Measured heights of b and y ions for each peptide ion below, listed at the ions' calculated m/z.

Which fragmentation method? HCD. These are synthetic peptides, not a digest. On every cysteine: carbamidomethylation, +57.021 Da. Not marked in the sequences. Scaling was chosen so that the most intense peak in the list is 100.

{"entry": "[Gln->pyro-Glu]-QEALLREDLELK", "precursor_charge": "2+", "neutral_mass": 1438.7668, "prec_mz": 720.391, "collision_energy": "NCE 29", "msms": [
  {"Mz": 147.113, "y": 25, "label": "y1"},
  {"Mz": 260.197, "y": 41, "label": "y2"},
  {"Mz": 389.239, "y": 2, "label": "y3"},
  {"Mz": 425.203, "y": 6, "label": "b4"},
  {"Mz": 502.324, "y": 19, "label": "y4"},
  {"Mz": 590.796, "y": 1, "label": "b10^2"},
  {"Mz": 600.353, "y": 7, "label": "y10^2"},
  {"Mz": 617.350, "y": 2, "label": "y5"},
  {"Mz": 694.388, "y": 2, "label": "b6"},
  {"Mz": 823.431, "y": 2, "label": "b7"},
  {"Mz": 938.458, "y": 35, "label": "b8"},
  {"Mz": 1015.578, "y": 2, "label": "y8"},
  {"Mz": 1051.542, "y": 18, "label": "b9"},
  {"Mz": 1180.584, "y": 100, "label": "b10"},
  {"Mz": 1293.668, "y": 40, "label": "b11"}
]}

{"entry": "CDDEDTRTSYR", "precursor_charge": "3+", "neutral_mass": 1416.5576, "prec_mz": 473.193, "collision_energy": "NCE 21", "msms": [
  {"Mz": 276.065, "y": 9, "label": "b2"},
  {"Mz": 341.685, "y": 1, "label": "y5^2"},
  {"Mz": 391.092, "y": 4, "label": "b3"},
  {"Mz": 392.209, "y": 100, "label": "y6^2"},
  {"Mz": 449.723, "y": 10, "label": "y7^2"},
  {"Mz": 514.244, "y": 9, "label": "y8^2"},
  {"Mz": 520.134, "y": 2, "label": "b4"},
  {"Mz": 526.262, "y": 2, "label": "y4"},
  {"Mz": 571.757, "y": 39, "label": "y9^2"},
  {"Mz": 629.271, "y": 21, "label": "y10^2"},
  {"Mz": 635.161, "y": 22, "label": "b5"}
]}

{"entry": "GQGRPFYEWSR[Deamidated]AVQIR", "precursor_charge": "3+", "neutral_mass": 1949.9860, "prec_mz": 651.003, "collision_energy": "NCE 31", "msms": [
  {"Mz": 175.119, "y": 21, "label": "y1"},
  {"Mz": 288.203, "y": 10, "label": "y2"},
  {"Mz": 399.210, "y": 8, "label": "b4"},
  {"Mz": 403.701, "y": 5, "label": "b7^2"},
  {"Mz": 416.262, "y": 29, "label": "y3"},
  {"Mz": 468.222, "y": 18, "label": "b8^2"},
  {"Mz": 515.330, "y": 39, "label": "y4"},
  {"Mz": 586.367, "y": 100, "label": "y5"},
  {"Mz": 604.778, "y": 7, "label": "b10^2"},
  {"Mz": 643.331, "y": 21, "label": "b6"},
  {"Mz": 743.452, "y": 22, "label": "y6"},
  {"Mz": 806.394, "y": 19, "label": "b7"},
  {"Mz": 830.484, "y": 26, "label": "y7"},
  {"Mz": 883.460, "y": 25, "label": "y14^2"},
  {"Mz": 935.437, "y": 80, "label": "b8"},
  {"Mz": 1121.516, "y": 10, "label": "b9"}
]}

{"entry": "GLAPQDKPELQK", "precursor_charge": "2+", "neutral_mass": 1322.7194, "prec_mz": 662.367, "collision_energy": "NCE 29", "msms": [
  {"Mz": 147.113, "y": 5, "label": "y1"},
  {"Mz": 171.113, "y": 16, "label": "b2"},
  {"Mz": 242.150, "y": 8, "label": "b3"},
  {"Mz": 275.171, "y": 1, "label": "y2"},
  {"Mz": 468.743, "y": 1, "label": "b9^2"},
  {"Mz": 541.796, "y": 100, "label": "y9^2"},
  {"Mz": 577.314, "y": 29, "label": "y10^2"},
  {"Mz": 614.351, "y": 8, "label": "y5"},
  {"Mz": 742.446, "y": 7, "label": "y6"},
  {"Mz": 857.473, "y": 6, "label": "y7"},
  {"Mz": 936.479, "y": 4, "label": "b9"},
  {"Mz": 1049.563, "y": 4, "label": "b10"},
  {"Mz": 1082.584, "y": 22, "label": "y9"},
  {"Mz": 1153.621, "y": 2, "label": "y10"},
  {"Mz": 1177.621, "y": 2, "label": "b11"}
]}

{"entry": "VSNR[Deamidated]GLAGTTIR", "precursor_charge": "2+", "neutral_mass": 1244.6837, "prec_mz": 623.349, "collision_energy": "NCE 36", "msms": [
  {"Mz": 175.119, "y": 10, "label": "y1"},
  {"Mz": 187.108, "y": 8, "label": "b2"},
  {"Mz": 288.203, "y": 3, "label": "y2"},
  {"Mz": 301.151, "y": 3, "label": "b3"},
  {"Mz": 389.251, "y": 4, "label": "y3"},
  {"Mz": 473.277, "y": 1, "label": "y9^2"},
  {"Mz": 490.298, "y": 4, "label": "y4"},
  {"Mz": 530.299, "y": 2, "label": "y10^2"},
  {"Mz": 547.320, "y": 38, "label": "y5"},
  {"Mz": 618.357, "y": 60, "label": "y6"},
  {"Mz": 628.341, "y": 2, "label": "b6"},
  {"Mz": 731.441, "y": 19, "label": "y7"},
  {"Mz": 788.462, "y": 100, "label": "y8"},
  {"Mz": 945.548, "y": 4, "label": "y9"},
  {"Mz": 1059.591, "y": 2, "label": "y10"},
  {"Mz": 1146.623, "y": 1, "label": "y11"}
]}

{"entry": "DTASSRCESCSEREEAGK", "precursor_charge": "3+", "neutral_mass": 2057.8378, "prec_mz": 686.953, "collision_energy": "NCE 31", "msms": [
  {"Mz": 147.113, "y": 30, "label": "y1"},
  {"Mz": 204.134, "y": 39, "label": "y2"},
  {"Mz": 217.082, "y": 35, "label": "b2"},
  {"Mz": 275.171, "y": 48, "label": "y3"},
  {"Mz": 288.119, "y": 3, "label": "b3"},
  {"Mz": 345.182, "y": 6, "label": "y6^2"},
  {"Mz": 404.214, "y": 6, "label": "y4"},
  {"Mz": 453.220, "y": 4, "label": "y8^2"},
  {"Mz": 576.751, "y": 30, "label": "y10^2"},
  {"Mz": 721.288, "y": 10, "label": "y12^2"},
  {"Mz": 763.802, "y": 7, "label": "b13^2"},
  {"Mz": 828.323, "y": 23, "label": "b14^2"},
  {"Mz": 842.854, "y": 18, "label": "y14^2"},
  {"Mz": 886.370, "y": 54, "label": "y15^2"},
  {"Mz": 892.844, "y": 100, "label": "b15^2"},
  {"Mz": 905.432, "y": 11, "label": "y8"},
  {"Mz": 907.357, "y": 13, "label": "b8"},
  {"Mz": 921.889, "y": 96, "label": "y16^2"},
  {"Mz": 928.363, "y": 54, "label": "b16^2"},
  {"Mz": 956.873, "y": 97, "label": "b17^2"},
  {"Mz": 1065.463, "y": 4, "label": "y9"}
]}

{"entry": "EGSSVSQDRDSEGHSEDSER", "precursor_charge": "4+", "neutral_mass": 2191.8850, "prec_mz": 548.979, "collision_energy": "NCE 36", "msms": [
  {"Mz": 175.119, "y": 17, "label": "y1"},
  {"Mz": 187.071, "y": 5, "label": "b2"},
  {"Mz": 391.194, "y": 27, "label": "y3"},
  {"Mz": 430.181, "y": 19, "label": "y7^2"},
  {"Mz": 458.691, "y": 16, "label": "y8^2"},
  {"Mz": 468.531, "y": 4, "label": "y12^3"},
  {"Mz": 506.221, "y": 16, "label": "y4"},
  {"Mz": 506.873, "y": 6, "label": "y13^3"},
  {"Mz": 523.213, "y": 2, "label": "y9^2"},
  {"Mz": 549.559, "y": 10, "label": "y14^3"},
  {"Mz": 566.729, "y": 7, "label": "y10^2"},
  {"Mz": 578.570, "y": 100, "label": "y15^3"},
  {"Mz": 611.593, "y": 25, "label": "y16^3"},
  {"Mz": 624.242, "y": 3, "label": "y11^2"},
  {"Mz": 635.263, "y": 29, "label": "y5"},
  {"Mz": 640.604, "y": 14, "label": "y17^3"},
  {"Mz": 669.614, "y": 5, "label": "y18^3"},
  {"Mz": 688.621, "y": 2, "label": "y19^3"},
  {"Mz": 702.293, "y": 5, "label": "y12^2"},
  {"Mz": 722.295, "y": 85, "label": "y6"},
  {"Mz": 759.806, "y": 4, "label": "y13^2"},
  {"Mz": 790.321, "y": 4, "label": "b8"},
  {"Mz": 823.836, "y": 4, "label": "y14^2"},
  {"Mz": 859.354, "y": 8, "label": "y7"},
  {"Mz": 867.352, "y": 27, "label": "y15^2"},
  {"Mz": 916.375, "y": 7, "label": "y8"},
  {"Mz": 916.886, "y": 3, "label": "y16^2"},
  {"Mz": 960.402, "y": 2, "label": "y17^2"},
  {"Mz": 1061.449, "y": 4, "label": "b10"},
  {"Mz": 1148.481, "y": 2, "label": "b11"}
]}